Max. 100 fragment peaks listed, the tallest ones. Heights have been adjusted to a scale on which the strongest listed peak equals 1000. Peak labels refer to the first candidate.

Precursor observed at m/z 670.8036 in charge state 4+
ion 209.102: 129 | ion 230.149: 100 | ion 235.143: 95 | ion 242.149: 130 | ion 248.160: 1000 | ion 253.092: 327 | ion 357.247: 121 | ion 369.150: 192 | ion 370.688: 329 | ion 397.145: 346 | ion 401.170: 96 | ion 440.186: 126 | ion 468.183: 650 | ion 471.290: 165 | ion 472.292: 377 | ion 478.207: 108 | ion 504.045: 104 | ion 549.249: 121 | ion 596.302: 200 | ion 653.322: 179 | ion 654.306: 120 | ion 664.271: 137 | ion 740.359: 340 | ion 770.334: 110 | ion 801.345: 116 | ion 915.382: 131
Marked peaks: 248.160 is y2 +TK, 478.207 is y4 +N[+0.9840]D, 549.249 is y5 +A, 664.271 is y6 +D, 801.345 is y7 +H, 401.170 is y7++, 915.382 is y8 +N, 397.145 is b4, 468.183 is b5 +A, 770.334 is b14++, 230.149 is y2-H2O, 369.150 is a4, 440.186 is a5, 209.102 is int HA, 242.149 is int QL, 253.092 is int DH
Ranking:
1. GSDHAPSGHHQYHQLINHDAN[+0.9840]DTK [85%]
Chemical formula: C112H162N38O40; Calculated monoisotopic mass: 2679.1811 Da; Intensity explained: 65%; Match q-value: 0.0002; Observed mass: 2679.185 Da; Residues the ladder does not order: G1-H4, P6-Q14, N21-D22, T23-K24

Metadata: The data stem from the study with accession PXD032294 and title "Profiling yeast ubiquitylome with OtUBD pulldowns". This one is from Saccharomyces cerevisiae. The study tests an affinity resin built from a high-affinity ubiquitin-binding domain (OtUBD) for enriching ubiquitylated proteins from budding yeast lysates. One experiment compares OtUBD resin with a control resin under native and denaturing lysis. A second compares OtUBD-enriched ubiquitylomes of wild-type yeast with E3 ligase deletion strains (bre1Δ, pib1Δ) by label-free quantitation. Sample conditions: material: whole cell lysate, affinity pulldown eluate; medium: YPD; time: mid-exponential phase. The proteins were cleaved with trypsin. Spectra were acquired on Q Exactive.